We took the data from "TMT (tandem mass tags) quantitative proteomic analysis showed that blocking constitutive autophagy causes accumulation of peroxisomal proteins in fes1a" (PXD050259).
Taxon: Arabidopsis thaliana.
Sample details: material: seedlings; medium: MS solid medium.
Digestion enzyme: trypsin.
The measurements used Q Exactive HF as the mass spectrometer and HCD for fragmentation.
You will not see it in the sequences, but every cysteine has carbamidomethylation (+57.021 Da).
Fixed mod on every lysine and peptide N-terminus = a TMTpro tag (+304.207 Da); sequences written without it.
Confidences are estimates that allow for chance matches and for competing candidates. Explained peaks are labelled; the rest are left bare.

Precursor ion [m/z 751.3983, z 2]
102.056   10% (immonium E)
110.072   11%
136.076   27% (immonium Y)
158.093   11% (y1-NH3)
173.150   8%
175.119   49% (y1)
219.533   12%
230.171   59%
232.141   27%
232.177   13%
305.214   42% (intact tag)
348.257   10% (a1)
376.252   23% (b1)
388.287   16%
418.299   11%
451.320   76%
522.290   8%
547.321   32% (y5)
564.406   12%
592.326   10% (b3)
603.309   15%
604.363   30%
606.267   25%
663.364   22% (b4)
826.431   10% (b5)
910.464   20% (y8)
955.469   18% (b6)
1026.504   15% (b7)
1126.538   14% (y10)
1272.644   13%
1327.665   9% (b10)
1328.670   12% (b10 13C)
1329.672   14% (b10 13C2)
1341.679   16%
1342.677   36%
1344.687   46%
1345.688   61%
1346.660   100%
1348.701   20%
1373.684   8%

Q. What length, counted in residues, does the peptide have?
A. The peptide is 11 residues long.

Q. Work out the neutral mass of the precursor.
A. The expression (m/z − 1.00728) × 2 evaluates to 1500.782 Da.

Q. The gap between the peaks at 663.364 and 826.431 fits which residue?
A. The two peaks differ by 163.067; this matches tyrosine (Y), residue mass 163.063.

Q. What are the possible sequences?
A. ASEAYEALSTR - 0.99

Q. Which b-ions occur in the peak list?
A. b1, b3, b4, b5, b6, b7 and b10.